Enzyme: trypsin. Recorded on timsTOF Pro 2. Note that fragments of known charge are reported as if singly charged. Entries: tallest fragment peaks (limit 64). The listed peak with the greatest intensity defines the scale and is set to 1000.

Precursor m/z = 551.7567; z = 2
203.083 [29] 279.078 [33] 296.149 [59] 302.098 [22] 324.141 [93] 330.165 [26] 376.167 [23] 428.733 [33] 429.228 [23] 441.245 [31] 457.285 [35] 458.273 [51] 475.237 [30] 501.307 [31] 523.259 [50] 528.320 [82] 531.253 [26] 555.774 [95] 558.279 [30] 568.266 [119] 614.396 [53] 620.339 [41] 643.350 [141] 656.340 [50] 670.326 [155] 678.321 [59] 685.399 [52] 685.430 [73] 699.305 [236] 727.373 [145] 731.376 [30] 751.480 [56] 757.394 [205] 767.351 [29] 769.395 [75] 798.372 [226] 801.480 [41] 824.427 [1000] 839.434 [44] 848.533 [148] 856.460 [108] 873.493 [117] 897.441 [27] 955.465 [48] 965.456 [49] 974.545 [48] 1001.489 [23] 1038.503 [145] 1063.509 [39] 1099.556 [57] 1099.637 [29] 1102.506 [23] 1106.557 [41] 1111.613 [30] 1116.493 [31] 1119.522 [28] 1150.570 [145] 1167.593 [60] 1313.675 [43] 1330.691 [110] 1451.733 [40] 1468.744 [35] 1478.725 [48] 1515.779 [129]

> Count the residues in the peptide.
The peptide is 9 residues long.

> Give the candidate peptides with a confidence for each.
M[+15.9949]MPASQFFK
P(correct): 95%

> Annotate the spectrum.
441.245: y(3), 656.340: y(5), 727.373: y(6), 824.427: y(7), 955.465: y(8), 279.078: b(2), 1102.506: prec, 531.253: internal-PASQF, 678.321: internal-PASQFF

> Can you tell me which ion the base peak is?
Peak at m/z 824.427, assigned y(7): the last 7 residues (PASQFFK), charge 1+.

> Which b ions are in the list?
b2.

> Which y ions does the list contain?
y3, y5, y6, y7 and y8.

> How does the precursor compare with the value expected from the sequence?
The calculated value is m/z 551.7566, and the resulting error is +0.1 ppm.